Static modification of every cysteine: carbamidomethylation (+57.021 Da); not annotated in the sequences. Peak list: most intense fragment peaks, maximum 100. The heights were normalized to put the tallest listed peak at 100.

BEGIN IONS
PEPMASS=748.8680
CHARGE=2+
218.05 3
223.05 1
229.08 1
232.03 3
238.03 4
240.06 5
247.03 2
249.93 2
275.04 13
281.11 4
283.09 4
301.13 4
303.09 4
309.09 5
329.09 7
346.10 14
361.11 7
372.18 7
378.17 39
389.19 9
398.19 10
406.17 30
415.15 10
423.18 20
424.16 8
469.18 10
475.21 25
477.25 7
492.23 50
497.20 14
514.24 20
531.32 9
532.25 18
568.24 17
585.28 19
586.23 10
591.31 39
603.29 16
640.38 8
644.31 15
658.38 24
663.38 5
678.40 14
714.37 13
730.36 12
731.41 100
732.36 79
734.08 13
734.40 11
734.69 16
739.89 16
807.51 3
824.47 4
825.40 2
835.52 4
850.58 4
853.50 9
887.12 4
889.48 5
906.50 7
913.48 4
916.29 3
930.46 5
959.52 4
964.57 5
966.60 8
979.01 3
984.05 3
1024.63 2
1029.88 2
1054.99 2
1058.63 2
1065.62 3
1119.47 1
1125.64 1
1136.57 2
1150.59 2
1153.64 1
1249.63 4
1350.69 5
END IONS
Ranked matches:
1) [Carbamyl]-GMDALIVYDDLTK | high, 85%
PTMs: carbamylation on the N-terminus
Calculated monoisotopic mass: 1495.7228 Da
Bond coverage: 9 of 12
Protein: ATP synthase subunit alpha (atpA, A0A1E7YX58)
Protein's organism: Acidithiobacillus caldus
Observed mass: 1495.721 Da
Stretches of unproven order: G1-M2, A4-L5
Annotated peaks: y(3) (361.11); y(5) (591.31); y(6)++ (378.17); y(7) (853.50); y(8) (966.60); y(10) (1150.59); b(2) (232.03); b(5) (531.32); b(6) (644.31); b(8) (906.50); b(10) (1136.57); b(11) (1249.63); b(12) (1350.69); y(7)-H2O (835.52); b(3)-H2O (329.09); prec-H2O++ (739.89)

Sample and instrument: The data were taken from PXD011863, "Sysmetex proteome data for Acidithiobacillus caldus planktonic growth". The sample derives from Acidithiobacillus caldus. Sample conditions: material: planktonic cells. Protease: trypsin. Spectrometer: LTQ Orbitrap Elite. Low-resolution MS/MS; allow 0.5 m/z on fragment masses.